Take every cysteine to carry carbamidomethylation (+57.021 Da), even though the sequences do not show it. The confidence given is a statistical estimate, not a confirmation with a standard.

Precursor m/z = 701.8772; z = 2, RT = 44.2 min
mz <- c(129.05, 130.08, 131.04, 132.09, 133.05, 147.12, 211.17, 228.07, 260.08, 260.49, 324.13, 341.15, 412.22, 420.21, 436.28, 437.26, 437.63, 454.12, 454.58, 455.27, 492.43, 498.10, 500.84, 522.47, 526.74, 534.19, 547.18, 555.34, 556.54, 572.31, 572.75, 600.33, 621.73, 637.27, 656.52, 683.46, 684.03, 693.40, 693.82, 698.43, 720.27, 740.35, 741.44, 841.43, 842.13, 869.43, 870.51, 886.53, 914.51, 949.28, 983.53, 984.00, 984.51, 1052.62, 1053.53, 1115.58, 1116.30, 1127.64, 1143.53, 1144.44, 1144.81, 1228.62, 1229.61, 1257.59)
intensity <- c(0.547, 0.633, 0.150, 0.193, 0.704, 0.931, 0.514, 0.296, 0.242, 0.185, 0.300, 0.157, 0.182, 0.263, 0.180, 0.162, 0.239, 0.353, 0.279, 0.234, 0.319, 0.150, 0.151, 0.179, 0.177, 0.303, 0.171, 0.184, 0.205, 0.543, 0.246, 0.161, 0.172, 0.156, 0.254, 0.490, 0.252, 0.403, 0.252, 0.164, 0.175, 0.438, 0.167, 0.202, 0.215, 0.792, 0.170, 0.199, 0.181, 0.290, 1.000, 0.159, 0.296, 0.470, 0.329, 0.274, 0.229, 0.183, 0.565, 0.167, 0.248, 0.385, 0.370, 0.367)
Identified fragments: 147.12 y1+ | 260.08 y2+ | 420.21 y3+ | 534.19 y4+ | 720.27 y6+ | 949.28 y8+ | 228.07 b2+ | 341.15 b3+ | 454.12 b4+ | 555.34 b5+ | 683.46 b6+ | 740.35 b7+ | 869.43 b8+ | 983.53 b9+ | 492.43 b9++ | 1143.53 b10+ | 572.31 b10++ | 129.05 y1-H2O+ | 130.08 y1-NH3+ | 324.13 b3-NH3+ | 436.28 b4-H2O+ | 841.43 a8+ | 741.44 b7+ iso1 | 870.51 b8+ iso1 | 1144.44 b10+ iso1
Best candidate: ARLITQGENCIK, probability 0.99
PTMs: only the fixed ones; Formula: C58H103N19O19S; Calculated monoisotopic mass: 1401.7398 Da; Cleavages seen: 10 of 11; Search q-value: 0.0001; Species: Mus musculus; Order not fixed by the main ion series: A1-R2

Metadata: The sample is from Mus musculus. Proteolytic enzyme: trypsin. Fragment tolerance: 0.5 m/z.